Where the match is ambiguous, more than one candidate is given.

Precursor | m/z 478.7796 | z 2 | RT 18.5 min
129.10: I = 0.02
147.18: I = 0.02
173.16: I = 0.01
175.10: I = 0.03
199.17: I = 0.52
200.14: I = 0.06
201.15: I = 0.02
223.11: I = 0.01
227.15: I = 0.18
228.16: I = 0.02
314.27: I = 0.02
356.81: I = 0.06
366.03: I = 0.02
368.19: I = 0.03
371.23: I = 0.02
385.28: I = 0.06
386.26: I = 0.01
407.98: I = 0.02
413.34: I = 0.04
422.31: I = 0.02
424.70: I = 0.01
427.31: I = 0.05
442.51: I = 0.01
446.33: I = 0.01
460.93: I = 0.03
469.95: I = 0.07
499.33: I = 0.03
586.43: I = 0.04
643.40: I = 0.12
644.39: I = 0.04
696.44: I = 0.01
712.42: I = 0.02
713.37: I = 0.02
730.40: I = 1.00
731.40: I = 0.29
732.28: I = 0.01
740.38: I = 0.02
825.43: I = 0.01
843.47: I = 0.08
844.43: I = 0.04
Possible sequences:
* LLSGSNPIR - 0.99
Chemical formula: C41H73N13O13
Calculated monoisotopic mass: 955.5451 Da
Matched intensity: 88%
Backbone bonds with an ion: 7 of 8
Source protein: Peptidase S74 domain-containing protein (Ccel_1515, B8I241)
Species: Ruminiclostridium cellulolyticum
Precursor neutral mass: 955.545 Da
Order taken from the database: P7-I8
Matched peaks:
129.10: I = 0.02 ?
147.18: I = 0.02 ?
173.16: I = 0.01 ?
175.10: I = 0.03 y1
199.17: I = 0.52 a2
200.14: I = 0.06 ?
201.15: I = 0.02 ?
223.11: I = 0.01 ?
227.15: I = 0.18 b2
228.16: I = 0.02 ?
314.27: I = 0.02 b3
356.81: I = 0.06 y7-H2O^2
366.03: I = 0.02 ?
368.19: I = 0.03 y3-NH3
371.23: I = 0.02 b4
385.28: I = 0.06 y3
386.26: I = 0.01 y3 isotope
407.98: I = 0.02 ?
413.34: I = 0.04 y8-H2O^2
422.31: I = 0.02 y8^2
424.70: I = 0.01 ?
427.31: I = 0.05 ?
442.51: I = 0.01 ?
446.33: I = 0.01 ?
460.93: I = 0.03 ?
469.95: I = 0.07 p-H2O^2
499.33: I = 0.03 y4
586.43: I = 0.04 y5
643.40: I = 0.12 y6
644.39: I = 0.04 y6 isotope
696.44: I = 0.01 ?
712.42: I = 0.02 y7-H2O
713.37: I = 0.02 ?
730.40: I = 1.00 y7
731.40: I = 0.29 y7 isotope
732.28: I = 0.01 ?
740.38: I = 0.02 ?
825.43: I = 0.01 ?
843.47: I = 0.08 y8
844.43: I = 0.04 y8 isotope

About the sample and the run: Digestion was done with trypsin. Fragmentation: HCD; instrument: LTQ Orbitrap Elite. Fragment tolerance: 0.5 m/z.